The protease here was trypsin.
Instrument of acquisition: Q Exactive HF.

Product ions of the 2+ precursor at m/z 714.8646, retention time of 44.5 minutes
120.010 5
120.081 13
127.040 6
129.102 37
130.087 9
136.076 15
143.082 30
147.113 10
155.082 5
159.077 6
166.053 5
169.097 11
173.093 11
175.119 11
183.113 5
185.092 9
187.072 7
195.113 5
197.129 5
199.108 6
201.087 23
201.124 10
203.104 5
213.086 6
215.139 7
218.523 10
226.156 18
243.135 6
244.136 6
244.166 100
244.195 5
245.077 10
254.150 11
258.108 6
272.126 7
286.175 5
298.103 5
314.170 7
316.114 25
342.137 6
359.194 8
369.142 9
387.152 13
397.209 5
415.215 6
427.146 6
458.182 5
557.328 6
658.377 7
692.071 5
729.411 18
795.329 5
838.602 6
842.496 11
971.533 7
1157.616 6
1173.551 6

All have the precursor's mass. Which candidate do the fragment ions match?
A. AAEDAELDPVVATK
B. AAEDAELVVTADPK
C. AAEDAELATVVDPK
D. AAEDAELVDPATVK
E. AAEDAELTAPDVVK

Which one? C, AAEDAELATVVDPK.

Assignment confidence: very high, 99%
Fragment assignments:
244.166 → y2+
129.102 → y1-H2O+
143.082 → b2+
316.114 → int(AED)
226.156 → y2-H2O+
729.411 → y7+
387.152 → b4+
842.496 → y8+
147.113 → y1+
130.087 → y1-NH3+
369.142 → b4-H2O+
359.194 → y3+
971.533 → y9+
658.377 → y6+
272.126 → b3+
314.170 → int(AEL)
1157.616 → y11+
557.328 → y5+
458.182 → b5+
286.175 → int(LAT)
298.103 → int(AED-H2O)